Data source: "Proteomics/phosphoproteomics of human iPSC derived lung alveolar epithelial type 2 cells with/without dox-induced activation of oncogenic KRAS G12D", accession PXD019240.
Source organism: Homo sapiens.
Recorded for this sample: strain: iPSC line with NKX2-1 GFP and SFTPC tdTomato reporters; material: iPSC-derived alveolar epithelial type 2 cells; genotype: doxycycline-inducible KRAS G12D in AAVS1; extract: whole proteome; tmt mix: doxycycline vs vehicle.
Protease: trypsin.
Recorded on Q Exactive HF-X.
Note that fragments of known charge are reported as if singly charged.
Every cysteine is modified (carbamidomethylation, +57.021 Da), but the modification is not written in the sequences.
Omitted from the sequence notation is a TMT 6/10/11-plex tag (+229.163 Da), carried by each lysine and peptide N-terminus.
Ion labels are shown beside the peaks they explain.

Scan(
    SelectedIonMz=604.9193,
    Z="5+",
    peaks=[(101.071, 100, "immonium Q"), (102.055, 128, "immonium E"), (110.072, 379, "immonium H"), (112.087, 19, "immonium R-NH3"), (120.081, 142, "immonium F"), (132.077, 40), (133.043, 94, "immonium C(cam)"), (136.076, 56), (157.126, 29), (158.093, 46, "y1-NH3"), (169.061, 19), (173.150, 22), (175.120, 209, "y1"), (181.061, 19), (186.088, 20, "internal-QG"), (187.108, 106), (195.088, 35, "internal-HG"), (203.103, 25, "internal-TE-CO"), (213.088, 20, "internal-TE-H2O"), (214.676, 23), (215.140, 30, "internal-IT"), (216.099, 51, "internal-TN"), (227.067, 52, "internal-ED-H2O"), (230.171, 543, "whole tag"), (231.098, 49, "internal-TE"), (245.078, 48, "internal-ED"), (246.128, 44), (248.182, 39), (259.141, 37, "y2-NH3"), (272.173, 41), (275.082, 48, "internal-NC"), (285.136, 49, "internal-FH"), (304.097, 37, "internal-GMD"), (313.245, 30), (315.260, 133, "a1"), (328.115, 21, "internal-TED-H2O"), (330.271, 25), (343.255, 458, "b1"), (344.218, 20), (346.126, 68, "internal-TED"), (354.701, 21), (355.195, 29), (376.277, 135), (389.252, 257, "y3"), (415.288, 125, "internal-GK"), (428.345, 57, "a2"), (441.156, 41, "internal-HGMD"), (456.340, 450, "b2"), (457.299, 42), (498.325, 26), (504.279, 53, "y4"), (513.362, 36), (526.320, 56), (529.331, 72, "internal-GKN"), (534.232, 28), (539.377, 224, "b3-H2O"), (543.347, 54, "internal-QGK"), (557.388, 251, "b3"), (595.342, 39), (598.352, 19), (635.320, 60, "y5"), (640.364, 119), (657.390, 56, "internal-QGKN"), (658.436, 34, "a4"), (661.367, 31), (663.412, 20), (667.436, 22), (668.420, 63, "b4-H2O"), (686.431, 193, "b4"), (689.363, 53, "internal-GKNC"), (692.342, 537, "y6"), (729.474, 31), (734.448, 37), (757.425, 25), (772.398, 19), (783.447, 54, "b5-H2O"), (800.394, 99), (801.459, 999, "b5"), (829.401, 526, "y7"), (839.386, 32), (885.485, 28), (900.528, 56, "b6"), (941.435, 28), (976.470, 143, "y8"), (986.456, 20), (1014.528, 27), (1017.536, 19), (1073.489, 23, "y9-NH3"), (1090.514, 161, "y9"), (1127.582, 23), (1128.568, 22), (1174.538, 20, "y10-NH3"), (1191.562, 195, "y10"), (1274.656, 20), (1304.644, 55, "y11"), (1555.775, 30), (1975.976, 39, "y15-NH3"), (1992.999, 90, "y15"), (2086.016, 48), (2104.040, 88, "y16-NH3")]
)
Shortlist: {"LITEDVQGKNCLTNFHGMDLTR": 0.99}
Elemental formula: C124[13C]8H216N34[15N]2O40S2; Calculated mass: 3019.5625 Da; Bonds covered: 17 of 21; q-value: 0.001; Residues the ladder does not order: G8-C11, L20-T21